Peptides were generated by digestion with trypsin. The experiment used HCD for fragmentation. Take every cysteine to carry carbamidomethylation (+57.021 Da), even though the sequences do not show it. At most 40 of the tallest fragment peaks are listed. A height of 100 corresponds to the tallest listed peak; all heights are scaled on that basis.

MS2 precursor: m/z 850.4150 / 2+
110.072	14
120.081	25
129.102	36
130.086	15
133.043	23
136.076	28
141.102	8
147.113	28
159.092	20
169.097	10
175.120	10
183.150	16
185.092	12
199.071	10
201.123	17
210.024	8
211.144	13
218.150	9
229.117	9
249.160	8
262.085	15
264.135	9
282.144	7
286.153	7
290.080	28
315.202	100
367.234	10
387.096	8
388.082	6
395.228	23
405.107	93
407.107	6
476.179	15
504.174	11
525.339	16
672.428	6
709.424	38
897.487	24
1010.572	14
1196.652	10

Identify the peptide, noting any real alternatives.
CEDVWLGMPSPIPAK
Reliability: very strong

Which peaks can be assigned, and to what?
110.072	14 n/a
120.081	25 n/a
129.102	36 y1-H2O
130.086	15 y1-NH3
133.043	23 a1
136.076	28 n/a
141.102	8 internal-PA-CO
147.113	28 y1
159.092	20 Imm-W
169.097	10 internal-PA
175.120	10 n/a
183.150	16 internal-PI-CO
185.092	12 internal-PS
199.071	10 n/a
201.123	17 y2-NH3
210.024	8 n/a
211.144	13 internal-PI
218.150	9 y2
229.117	9 n/a
249.160	8 n/a
262.085	15 a2
264.135	9 internal-PSP-H2O
282.144	7 internal-PSP
286.153	7 internal-VW
290.080	28 b2
315.202	100 y3
367.234	10 n/a
387.096	8 b3-H2O
388.082	6 n/a
395.228	23 internal-PSPI
405.107	93 b3
407.107	6 n/a
476.179	15 a4
504.174	11 b4
525.339	16 y5
672.428	6 n/a
709.424	38 y7
897.487	24 y9
1010.572	14 y10
1196.652	10 y11

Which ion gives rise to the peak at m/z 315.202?
m/z 315.202 is y3: the last 3 residues (PAK), charge 1+.

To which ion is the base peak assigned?
The ion at m/z 315.202 is y3, corresponding to the last 3 residues (PAK), charge 1+.

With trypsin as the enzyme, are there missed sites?
No missed cleavages.

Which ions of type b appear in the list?
b2, b3 and b4.